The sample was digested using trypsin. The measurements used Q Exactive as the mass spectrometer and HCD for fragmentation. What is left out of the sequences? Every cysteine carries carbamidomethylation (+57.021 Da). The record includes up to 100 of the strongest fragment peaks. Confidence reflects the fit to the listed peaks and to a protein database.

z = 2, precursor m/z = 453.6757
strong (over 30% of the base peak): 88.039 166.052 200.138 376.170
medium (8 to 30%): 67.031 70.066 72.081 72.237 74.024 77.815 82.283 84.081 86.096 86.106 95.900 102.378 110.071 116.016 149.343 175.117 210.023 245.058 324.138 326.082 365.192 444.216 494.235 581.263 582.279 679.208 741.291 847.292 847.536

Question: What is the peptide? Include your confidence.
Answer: NIHESCM[Oxidation] [99%]

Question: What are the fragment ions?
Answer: y1 +M[Oxidation] 166.052, y2 +C 326.082, y5 +HES 679.208, b3 +NIH 365.192, b4 +E 494.235, b5 +S 581.263, b6 +C 741.291, a2 200.138, imm. L/I 86.096, imm. H 110.071

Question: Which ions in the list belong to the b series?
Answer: b3, b4, b5 and b6.